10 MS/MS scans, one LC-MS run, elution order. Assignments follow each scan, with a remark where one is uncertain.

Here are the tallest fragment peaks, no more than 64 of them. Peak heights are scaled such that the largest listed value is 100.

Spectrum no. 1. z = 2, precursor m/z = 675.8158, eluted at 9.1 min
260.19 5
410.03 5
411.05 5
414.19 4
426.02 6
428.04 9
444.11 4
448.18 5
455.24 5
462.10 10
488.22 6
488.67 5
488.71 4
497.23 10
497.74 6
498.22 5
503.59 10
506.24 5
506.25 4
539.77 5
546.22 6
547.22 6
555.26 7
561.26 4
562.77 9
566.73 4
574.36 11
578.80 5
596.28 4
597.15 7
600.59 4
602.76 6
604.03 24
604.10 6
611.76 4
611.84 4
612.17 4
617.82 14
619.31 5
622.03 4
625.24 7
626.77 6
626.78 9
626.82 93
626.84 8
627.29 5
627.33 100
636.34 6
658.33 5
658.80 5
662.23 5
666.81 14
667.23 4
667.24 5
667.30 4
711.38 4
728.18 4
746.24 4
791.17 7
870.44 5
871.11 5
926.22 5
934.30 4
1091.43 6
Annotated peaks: y6 711.38, b10 1091.43, b10^2 546.22, b11^2 602.76, b5-H3PO4 455.24, b10-H3PO4^2 497.23, precursor-H3PO4^2 626.82, precursor-H2O^2 666.81, precursor-NH3^2 667.30, precursor-H3PO4^2+i 627.33
Proposed peptides:
1. RSAS[Phospho]ASHQADIK, 0.40
2. RS[Phospho]ASASHQADIK, 0.35
3. RSASAS[Phospho]HQADIK, 0.15
Too few site-determining ions to place the modification firmly.

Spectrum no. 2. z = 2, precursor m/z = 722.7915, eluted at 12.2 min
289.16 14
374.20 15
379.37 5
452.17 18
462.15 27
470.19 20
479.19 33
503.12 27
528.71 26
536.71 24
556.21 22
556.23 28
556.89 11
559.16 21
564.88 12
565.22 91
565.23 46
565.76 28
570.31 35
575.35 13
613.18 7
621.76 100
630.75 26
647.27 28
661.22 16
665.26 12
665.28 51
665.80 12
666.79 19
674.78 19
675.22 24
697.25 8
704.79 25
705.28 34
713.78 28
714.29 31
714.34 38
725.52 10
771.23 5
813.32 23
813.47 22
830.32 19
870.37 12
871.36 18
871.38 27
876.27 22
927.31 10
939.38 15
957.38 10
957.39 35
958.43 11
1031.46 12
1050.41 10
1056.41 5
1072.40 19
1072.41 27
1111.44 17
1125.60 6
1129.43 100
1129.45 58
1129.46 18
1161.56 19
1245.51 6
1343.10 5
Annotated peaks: y5 570.31, y6 813.32, y8 957.38, y8^2 479.19, y9 1072.41, y9^2 536.71, y10 1129.43, y10^2 565.22, y11^2 621.76, y12^2 665.28, y8-H2O 939.38, y10-H2O 1111.44, y10-H2O^2 556.21, b5-H2O 470.19, precursor-H2O^2 713.78, precursor-NH3^2 714.29, internal DSGY[Phospho] 503.12
Proposed peptides:
1. DSLGDSGY[Phospho]ASQHK, 0.98
Cleavages seen: 7 of 12; Residues the ladder does not order: S6-G7, A9-K13

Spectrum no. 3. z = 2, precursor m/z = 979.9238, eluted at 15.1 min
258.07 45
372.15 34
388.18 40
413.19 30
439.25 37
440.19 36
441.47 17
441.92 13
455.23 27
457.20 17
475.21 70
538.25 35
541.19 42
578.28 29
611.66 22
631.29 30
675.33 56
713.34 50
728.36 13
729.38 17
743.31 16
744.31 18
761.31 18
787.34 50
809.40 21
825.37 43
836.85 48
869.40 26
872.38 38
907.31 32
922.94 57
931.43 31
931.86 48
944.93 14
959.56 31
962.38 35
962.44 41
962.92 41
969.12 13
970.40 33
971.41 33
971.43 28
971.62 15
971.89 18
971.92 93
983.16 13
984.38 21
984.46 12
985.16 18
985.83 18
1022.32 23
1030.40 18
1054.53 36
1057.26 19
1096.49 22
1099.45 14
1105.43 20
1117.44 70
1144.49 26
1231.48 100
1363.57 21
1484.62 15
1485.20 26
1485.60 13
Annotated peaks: y5 578.28, y6 675.33, y9 1030.40, y10 1117.44, y11 1231.48, y14 1484.62, y16^2 836.85, y17^2 872.38, b4 388.18, b5 475.21, b8 728.36, b5-H2O 457.20, b9-NH3 825.37, b14-H2O 1363.57, precursor-NH3^2 971.41, internal PGVNS 455.23
Proposed peptides:
1. TNATSPGVNSSTS[Phospho]PQSTDK, 0.85
2. TNATSPGVNSS[Phospho]TSPQSTDK, 0.05
3. TNATSPGVNSST[Phospho]SPQSTDK, 0.05
Too few site-determining ions to place the modification firmly.
Cleavages seen: 9 of 18; Residues the ladder does not order: T1-N2, P6-V8, S11-S13, Q15-K19

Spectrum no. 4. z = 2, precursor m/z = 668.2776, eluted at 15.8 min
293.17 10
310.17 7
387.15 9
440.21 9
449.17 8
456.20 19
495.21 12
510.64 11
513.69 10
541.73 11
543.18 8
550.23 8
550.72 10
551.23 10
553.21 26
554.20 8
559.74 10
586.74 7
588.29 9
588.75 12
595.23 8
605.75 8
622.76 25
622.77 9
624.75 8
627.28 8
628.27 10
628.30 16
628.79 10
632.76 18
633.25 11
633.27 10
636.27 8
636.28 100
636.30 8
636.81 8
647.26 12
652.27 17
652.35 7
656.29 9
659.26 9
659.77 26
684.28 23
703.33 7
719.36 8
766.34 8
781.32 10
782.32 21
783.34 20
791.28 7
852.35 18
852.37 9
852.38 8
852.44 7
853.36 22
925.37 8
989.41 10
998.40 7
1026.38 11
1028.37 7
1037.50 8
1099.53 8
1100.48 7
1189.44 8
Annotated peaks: y2 310.17, y3 553.21, y4 652.27, y5 781.32, y6 852.35, y7 989.41, y7^2 495.21, y9^2 632.76, b6 684.28, b7 783.34, b8 1026.38, b8^2 513.69, b9 1189.44, b9^2 595.23, y8-H2O^2 550.23, y8-NH3^2 550.72, precursor-CH4SO^2 636.28, precursor-H2O^2 659.26, precursor-NH3^2 659.77, internal AEVY[Phospho] 543.18
Proposed peptides:
1. AM[Oxidation]QHAEVY[Phospho]YK, 0.95
Cleavages seen: 8 of 9; Residues the ladder does not order: M2-Q3

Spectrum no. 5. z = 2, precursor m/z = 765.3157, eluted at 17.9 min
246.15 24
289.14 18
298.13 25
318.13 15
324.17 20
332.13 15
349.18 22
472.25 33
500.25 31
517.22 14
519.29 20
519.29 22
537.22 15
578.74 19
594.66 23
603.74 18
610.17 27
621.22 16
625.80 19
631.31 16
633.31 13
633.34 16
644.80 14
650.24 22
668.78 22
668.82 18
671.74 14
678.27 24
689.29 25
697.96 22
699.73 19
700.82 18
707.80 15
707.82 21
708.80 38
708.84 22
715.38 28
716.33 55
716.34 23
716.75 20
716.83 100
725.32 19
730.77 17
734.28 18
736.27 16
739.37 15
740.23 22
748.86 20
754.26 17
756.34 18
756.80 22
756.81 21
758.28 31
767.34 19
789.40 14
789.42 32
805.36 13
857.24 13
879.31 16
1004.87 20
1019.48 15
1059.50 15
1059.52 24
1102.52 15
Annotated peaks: y3 349.18, y5 519.29, y9 789.42, y8-NH3 715.38, y12-H2O 1102.52, precursor-H3PO4^2 716.33, precursor-NH3^2 756.80
Proposed peptides:
1. GGAGS[Phospho]GNC[Carbamidomethyl]GGGVGISSR, 0.60

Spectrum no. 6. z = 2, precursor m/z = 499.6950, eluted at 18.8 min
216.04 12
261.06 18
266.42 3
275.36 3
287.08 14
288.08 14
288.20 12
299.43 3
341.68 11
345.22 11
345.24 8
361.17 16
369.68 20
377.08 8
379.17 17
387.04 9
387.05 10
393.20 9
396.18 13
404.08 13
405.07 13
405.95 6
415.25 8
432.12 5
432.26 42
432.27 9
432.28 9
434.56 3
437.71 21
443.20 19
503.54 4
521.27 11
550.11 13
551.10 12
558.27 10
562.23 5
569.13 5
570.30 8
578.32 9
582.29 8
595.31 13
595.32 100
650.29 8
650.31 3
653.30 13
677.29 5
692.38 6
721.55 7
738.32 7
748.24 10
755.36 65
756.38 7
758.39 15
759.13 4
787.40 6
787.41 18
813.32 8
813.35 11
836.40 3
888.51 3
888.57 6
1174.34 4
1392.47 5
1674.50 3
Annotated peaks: y3 345.22, y4 432.26, y5 595.32, y6 755.36, b2 404.08, y6-NH3 738.32, a1 216.04
Proposed peptides:
1. Y[Phospho]C[Carbamidomethyl]YSGIR, 0.65
2. Y[Phospho]C[Carbamidomethyl]YSGLR, 0.35
I/L variants: identical fragment masses.

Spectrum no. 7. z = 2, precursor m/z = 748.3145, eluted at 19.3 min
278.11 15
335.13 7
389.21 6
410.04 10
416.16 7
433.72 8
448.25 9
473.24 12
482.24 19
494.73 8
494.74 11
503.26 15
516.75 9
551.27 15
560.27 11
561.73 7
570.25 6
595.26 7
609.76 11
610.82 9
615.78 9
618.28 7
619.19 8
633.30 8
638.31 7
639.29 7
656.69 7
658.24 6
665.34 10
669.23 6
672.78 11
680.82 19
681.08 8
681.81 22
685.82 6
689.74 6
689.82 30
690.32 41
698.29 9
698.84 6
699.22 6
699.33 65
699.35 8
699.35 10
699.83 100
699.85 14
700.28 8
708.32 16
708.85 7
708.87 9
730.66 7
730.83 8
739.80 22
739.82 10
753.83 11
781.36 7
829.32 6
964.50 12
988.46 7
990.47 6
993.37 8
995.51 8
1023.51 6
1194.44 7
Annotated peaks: y3 389.21, y4 503.26, y5 618.28, b7 993.37, b5-H3PO4 665.34, precursor-H3PO4^2 699.33, precursor-NH3^2 739.80, precursor-H3PO4^2+i 699.83
Proposed peptides:
1. RYYS[Phospho]IDDNQNK, 0.75
2. RY[Phospho]YSIDDNQNK, 0.05
3. RYY[Phospho]SIDDNQNK, 0.05
Too few site-determining ions to place the modification firmly.

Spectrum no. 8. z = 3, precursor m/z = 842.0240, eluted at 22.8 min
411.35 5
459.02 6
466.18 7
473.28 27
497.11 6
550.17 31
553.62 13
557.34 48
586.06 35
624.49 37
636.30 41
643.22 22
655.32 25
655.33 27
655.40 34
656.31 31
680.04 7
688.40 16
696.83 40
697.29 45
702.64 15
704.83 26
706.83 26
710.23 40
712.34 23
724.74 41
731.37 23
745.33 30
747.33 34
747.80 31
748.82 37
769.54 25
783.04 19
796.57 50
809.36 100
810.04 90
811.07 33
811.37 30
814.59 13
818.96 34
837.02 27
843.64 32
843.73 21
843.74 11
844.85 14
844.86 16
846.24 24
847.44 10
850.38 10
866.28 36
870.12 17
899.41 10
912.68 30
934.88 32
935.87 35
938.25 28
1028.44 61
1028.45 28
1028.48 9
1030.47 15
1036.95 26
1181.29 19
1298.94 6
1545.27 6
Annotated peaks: y9 1028.44, y13^2 747.80, y19^2 1036.95, b7 745.33, b10 1030.47, b14^2 748.82, precursor-H3PO4^3 809.36
Proposed peptides:
1. NSSYVHGGLDS[Phospho]NGKPADAVY[Phospho]GQK, 0.45
2. NSSY[Phospho]VHGGLDSNGKPADAVY[Phospho]GQK, 0.10
Too few site-determining ions to place the modification firmly.

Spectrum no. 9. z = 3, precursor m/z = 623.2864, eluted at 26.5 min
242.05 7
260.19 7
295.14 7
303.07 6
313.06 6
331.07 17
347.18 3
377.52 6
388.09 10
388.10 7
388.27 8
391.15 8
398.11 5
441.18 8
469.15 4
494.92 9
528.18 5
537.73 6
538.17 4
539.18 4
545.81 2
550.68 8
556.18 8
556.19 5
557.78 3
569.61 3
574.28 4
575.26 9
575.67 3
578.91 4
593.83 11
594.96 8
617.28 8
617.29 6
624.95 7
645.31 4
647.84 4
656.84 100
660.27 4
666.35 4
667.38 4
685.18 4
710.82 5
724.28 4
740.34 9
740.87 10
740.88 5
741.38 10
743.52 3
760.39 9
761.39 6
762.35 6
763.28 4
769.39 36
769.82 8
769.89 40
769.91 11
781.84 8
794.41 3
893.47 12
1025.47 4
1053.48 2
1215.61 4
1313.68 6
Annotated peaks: y2 260.19, y6 666.35, y7 794.41, y8 893.47, y12 1215.61, y13^2 656.84, y15^2 740.88, y16^2 769.39, b2 331.07, b3 388.09, b5 556.18, b11^2 537.73, y13-H2O^2 647.84, y16-H2O^2 760.39, b2-H2O 313.06, b5-H2O 538.17, b8-H2O 763.28, a2 303.07, a5 528.18, precursor-H2O^3 617.28, internal Y[Phospho]GP 398.11, internal Y[Phospho]GPA 469.15, y16^2+i 769.89
Proposed peptides:
1. SY[Phospho]GPAPGAGHVQDYGALK, 0.90
Cleavages seen: 8 of 17; Residues the ladder does not order: S1-Y2, P4-A5, G7-H10, D13-A16, L17-K18

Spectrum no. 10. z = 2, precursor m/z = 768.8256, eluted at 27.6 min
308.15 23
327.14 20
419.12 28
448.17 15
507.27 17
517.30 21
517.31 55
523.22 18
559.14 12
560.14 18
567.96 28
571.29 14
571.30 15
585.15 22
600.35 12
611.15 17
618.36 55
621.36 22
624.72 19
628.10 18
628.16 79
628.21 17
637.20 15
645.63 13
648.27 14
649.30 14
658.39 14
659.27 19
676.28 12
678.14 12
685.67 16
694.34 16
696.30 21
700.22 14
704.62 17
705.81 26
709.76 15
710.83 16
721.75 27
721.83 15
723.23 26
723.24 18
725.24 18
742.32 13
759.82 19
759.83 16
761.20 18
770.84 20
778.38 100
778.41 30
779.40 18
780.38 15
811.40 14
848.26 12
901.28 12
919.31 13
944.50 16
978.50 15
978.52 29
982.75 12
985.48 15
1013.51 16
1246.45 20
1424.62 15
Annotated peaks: y5 517.31, y6 618.36, y7 778.38, y9 978.50, b4 559.14, y6-H2O 600.35, b5-H2O 628.16, b7-H2O 901.28, precursor-H2O^2 759.82
Proposed peptides:
1. EAY[Phospho]DSLC[Carbamidomethyl]TSGVVR, 0.90
Cleavages seen: 4 of 12; Residues the ladder does not order: E1-D4, S5-L6, S9-R13

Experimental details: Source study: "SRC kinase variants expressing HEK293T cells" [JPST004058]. The sample comes from Homo sapiens. HEK293T cells expressing GFP-fused SRC kinase domain variants were compared with GFP-only control cells. Phosphopeptides were enriched and analysed by phosphoproteomics to study the effects of the variants. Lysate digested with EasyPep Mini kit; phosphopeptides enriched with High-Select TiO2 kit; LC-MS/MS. Digestion was done with trypsin.